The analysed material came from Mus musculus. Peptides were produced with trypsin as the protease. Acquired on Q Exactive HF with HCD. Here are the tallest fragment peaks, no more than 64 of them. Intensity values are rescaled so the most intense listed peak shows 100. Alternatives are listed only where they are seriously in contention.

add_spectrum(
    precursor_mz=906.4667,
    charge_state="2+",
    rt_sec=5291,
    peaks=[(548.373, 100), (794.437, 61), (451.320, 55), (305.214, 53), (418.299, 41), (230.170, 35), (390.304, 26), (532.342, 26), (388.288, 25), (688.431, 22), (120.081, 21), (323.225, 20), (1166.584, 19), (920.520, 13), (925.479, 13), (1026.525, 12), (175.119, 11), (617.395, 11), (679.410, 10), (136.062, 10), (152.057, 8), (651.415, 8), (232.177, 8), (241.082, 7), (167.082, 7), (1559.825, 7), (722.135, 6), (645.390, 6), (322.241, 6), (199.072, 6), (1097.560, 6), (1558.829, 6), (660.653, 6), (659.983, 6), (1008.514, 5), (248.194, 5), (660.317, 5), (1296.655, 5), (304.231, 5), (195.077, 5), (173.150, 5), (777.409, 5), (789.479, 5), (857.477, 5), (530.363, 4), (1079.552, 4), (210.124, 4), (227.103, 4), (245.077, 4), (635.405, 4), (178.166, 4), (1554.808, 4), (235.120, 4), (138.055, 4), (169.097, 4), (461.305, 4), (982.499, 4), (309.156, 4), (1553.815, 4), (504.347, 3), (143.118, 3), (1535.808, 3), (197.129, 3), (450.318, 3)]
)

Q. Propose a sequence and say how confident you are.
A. [TMTpro]-LNFDMTAS[Phospho]PK[TMTpro] (prob. 0.99)

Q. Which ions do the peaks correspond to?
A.
m/z 120.081: imm. F
m/z 305.214: cleaved tag
m/z 390.304: a1
m/z 418.299: b1
m/z 451.320: y1
m/z 504.347: a2
m/z 530.363: y2-H2O
m/z 532.342: b2
m/z 548.373: y2
m/z 617.395: y3-H3PO4
m/z 651.415: a3
m/z 679.410: b3
m/z 688.431: y4-H3PO4
m/z 777.409: b4-NH3
m/z 789.479: y5-H3PO4
m/z 794.437: b4
m/z 857.477: p-H3PO4++
m/z 920.520: y6-H3PO4
m/z 925.479: b5
m/z 1008.514: b6-H2O
m/z 1026.525: b6
m/z 1079.552: b7-H2O
m/z 1097.560: b7
m/z 1166.584: b8-H3PO4
m/z 1296.655: y9-H3PO4

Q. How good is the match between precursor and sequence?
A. Theoretical m/z = 906.4666, thus error = +0.2 ppm.